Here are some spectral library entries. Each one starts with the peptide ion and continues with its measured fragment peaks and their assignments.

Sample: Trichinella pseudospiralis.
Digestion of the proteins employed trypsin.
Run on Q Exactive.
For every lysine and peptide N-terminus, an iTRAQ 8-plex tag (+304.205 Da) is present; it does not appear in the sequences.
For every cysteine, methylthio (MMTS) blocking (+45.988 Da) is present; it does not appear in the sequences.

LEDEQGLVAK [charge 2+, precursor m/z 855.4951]
#1 110.072 5
#2 141.093 39
#3 143.100 19
#4 143.109 22
#5 145.100 40
#6 145.110 9
#7 147.109 50
#8 159.104 22
#9 162.095 28
#10 163.111 22
#11 166.101 6
#12 171.076 10
#13 173.110 7
#14 188.110 8
#15 191.121 11
#16 201.161 7
#17 201.182 97
#18 203.183 100
#19 205.189 5
#20 219.193 55
#21 221.193 69
#22 245.078 5
#23 304.225 5
#24 305.208 38 <tag ion>
#25 347.167 5
#26 362.229 9
#27 390.294 18 <a1>
#28 418.291 71 <b1>
#29 451.312 55 <y1>
#30 522.350 43 <y2>
#31 547.336 25 <b2>
#32 610.346 6
#33 621.413 8 <y3>
#34 662.359 70 <b3>
#35 763.408 8 <a4>
#36 771.385 6
#37 791.399 20 <b4>
#38 791.529 16 <y5>
#39 805.960 8
#40 919.461 30 <b5>
#41 976.474 37 <b6>
#42 1048.629 9 <y7>
#43 1061.575 9 <a7>
#44 1089.565 50 <b7>
#45 1163.625 7
#46 1188.638 22 <b8>
#47 1259.669 20 <b9>
#48 1292.716 9 <y9>
#49 1339.652 7
#50 1405.781 34
#51 1406.762 32
#52 1547.853 8
Confidence: high

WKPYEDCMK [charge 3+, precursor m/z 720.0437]
#1 102.055 4 <immonium E>
#2 103.088 11
#3 104.053 4 <immonium M>
#4 110.071 33
#5 129.102 4
#6 130.065 11
#7 132.068 3
#8 136.075 34 <immonium Y>
#9 139.086 10
#10 141.093 49
#11 141.102 9
#12 143.099 30
#13 143.110 9
#14 145.100 47
#15 145.109 15
#16 147.109 50
#17 153.108 3
#18 157.097 4
#19 158.081 9
#20 158.092 3
#21 159.091 8 <immonium W>
#22 159.103 27
#23 160.087 9
#24 161.110 16
#25 162.094 15
#26 163.097 28
#27 163.111 29
#28 165.117 8
#29 166.101 22
#30 170.100 4
#31 174.130 4
#32 175.118 10
#33 186.103 10
#34 187.126 7
#35 188.109 10
#36 201.181 100
#37 203.183 71
#38 205.189 18
#39 219.192 68
#40 221.193 48
#41 223.200 8
#42 227.107 4
#43 229.115 13
#44 233.128 21
#45 259.093 4
#46 261.122 9
#47 303.193 3
#48 304.221 4
#49 305.207 46 <tag ion>
#50 312.118 9
#51 323.219 11
#52 352.200 3
#53 353.203 9
#54 362.226 3
#55 376.242 3
#56 388.280 12
#57 390.165 8
#58 404.275 3
#59 418.291 14
#60 421.228 3
#61 434.248 8
#62 448.297 16
#63 451.313 44 <y1>
#64 461.297 24
#65 462.294 42 <b2++>
#66 463.291 20 <a1>
#67 477.765 3
#68 490.299 7
#69 491.286 35 <b1>
#70 501.253 3
#71 505.187 4
#72 508.312 10
#73 513.282 3
#74 547.336 3
#75 548.363 3
#76 582.355 8 <y2>
#77 592.350 3 <b4++>
#78 602.353 8
#79 605.280 20
#80 605.374 3
#81 619.380 9
#82 627.360 3
#83 656.873 4 <b5++>
#84 703.385 3
#85 705.396 8
#86 714.380 12 <b6++>
#87 731.348 17 <y3>
#88 834.405 7 <y8++>
#89 846.375 11 <y4>
#90 923.575 4 <b2>
#91 927.442 14
#92 927.958 12
#93 931.328 9
#94 932.320 3
#95 997.532 3
#96 999.500 3
#97 1017.344 3
#98 1235.539 25 <y7>
#99 1363.638 3
#100 1550.696 3
Confidence: high

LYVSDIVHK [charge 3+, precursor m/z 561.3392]
#1 101.071 5
#2 101.115 20
#3 102.055 13
#4 105.095 5
#5 110.071 100 <immonium H>
#6 129.102 5
#7 130.050 3
#8 136.075 38 <immonium Y>
#9 139.086 19
#10 141.093 14
#11 143.100 24
#12 145.100 18
#13 145.109 12
#14 147.109 16
#15 149.116 16
#16 153.107 15
#17 156.076 8
#18 157.097 13
#19 158.081 7
#20 159.103 7
#21 160.087 5
#22 161.110 12
#23 162.094 12
#24 163.097 23
#25 163.110 14
#26 166.061 4
#27 166.101 18
#28 174.131 6
#29 175.119 12
#30 183.076 9
#31 183.149 4
#32 186.139 3
#33 197.128 3
#34 201.182 37
#35 203.065 4 <int SD>
#36 203.183 17
#37 205.189 20
#38 215.120 3
#39 219.192 26
#40 221.194 12
#41 223.199 15
#42 229.117 3 <int DI>
#43 235.141 5 <int YV-CO>
#44 237.134 5 <int VH>
#45 249.159 5
#46 263.137 5 <int YV>
#47 277.155 5
#48 284.122 3 <int VSD-H2O>
#49 285.685 4
#50 294.188 4
#51 294.689 59 <y2++>
#52 302.133 3 <int VSD>
#53 304.225 5
#54 305.206 27 <tag ion>
#55 323.218 5
#56 332.162 3
#57 340.714 4
#58 344.222 6 <y3++>
#59 366.175 4
#60 370.189 4
#61 375.226 3
#62 384.232 3
#63 388.281 3
#64 390.296 7 <a1>
#65 404.273 4
#66 417.292 4
#67 418.291 58 <b1>
#68 420.233 10
#69 440.274 15
#70 450.309 4
#71 451.312 69 <y1>
#72 452.241 5
#73 452.321 9
#74 468.269 3
#75 496.265 3
#76 501.793 3 <y6++>
#77 533.317 4
#78 535.284 3
#79 553.367 7 <a2>
#80 555.257 3
#81 580.353 4
#82 581.354 43 <b2>
#83 588.370 38 <y2>
#84 618.336 4
#85 668.344 11
#86 680.420 15 <b3>
#87 682.326 6
#88 687.435 8 <y3>
#89 724.891 3
#90 749.380 6
#91 767.445 5 <b4>
#92 795.413 5
#93 797.387 3
#94 868.430 4
#95 881.485 5
#96 882.480 59 <b5>
#97 967.563 3 <a6>
#98 995.564 13 <b6>
#99 1002.584 3 <y6>
#100 1094.632 6 <b7>
Confidence: high

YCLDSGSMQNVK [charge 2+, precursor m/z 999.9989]
#1 101.071 4 <immonium Q>
#2 101.088 3
#3 102.055 3
#4 103.088 4
#5 104.053 14 <immonium M>
#6 110.071 16
#7 126.055 13
#8 129.102 5
#9 136.075 16 <immonium Y>
#10 138.054 15
#11 139.086 5
#12 141.093 35
#13 141.102 18
#14 143.099 35
#15 143.110 4
#16 144.064 3
#17 145.100 37
#18 145.109 20
#19 147.108 59
#20 155.081 3
#21 158.081 3
#22 159.092 3
#23 159.103 20
#24 160.088 5
#25 161.110 19
#26 162.094 16
#27 163.097 20
#28 163.110 19
#29 165.117 11
#30 166.101 17
#31 168.066 4
#32 171.074 4
#33 175.118 13
#34 176.114 4
#35 183.120 10
#36 186.075 4
#37 186.104 3
#38 187.089 4
#39 187.126 6
#40 188.109 12
#41 188.151 3
#42 200.181 4
#43 201.114 3
#44 201.182 100
#45 202.182 5
#46 203.183 57
#47 204.085 11
#48 205.189 10
#49 219.192 67
#50 221.193 40
#51 223.200 4
#52 226.116 9
#53 233.129 4
#54 243.109 3
#55 257.092 3
#56 259.092 4
#57 260.105 3
#58 290.146 3
#59 304.224 12
#60 305.209 36 <tag ion>
#61 323.215 4
#62 362.227 5
#63 365.201 5
#64 388.282 5
#65 399.087 3
#66 418.290 9
#67 433.264 5
#68 434.246 17
#69 440.276 17 <a1>
#70 451.314 78 <y1>
#71 467.267 5
#72 468.272 53 <b1>
#73 537.296 6
#74 548.362 4
#75 550.382 12 <y2>
#76 589.266 5
#77 617.267 14 <b2>
#78 664.424 11 <y3>
#79 702.358 4 <a3>
#80 730.358 12 <b3>
#81 775.454 5 <y4-NH3>
#82 845.373 31 <b4>
#83 872.419 4
#84 932.408 5 <b5>
#85 991.466 10
#86 1058.462 11
#87 1076.472 10
#88 1154.590 10
#89 1288.650 4
#90 1335.545 11 <b9>
#91 1449.586 5 <b10>
#92 1450.597 6 <b10 M+1>
#93 1505.777 4
#94 1531.710 5 <y11>
#95 1548.679 5 <b11>
#96 1694.753 22
#97 1780.757 4
Confidence: high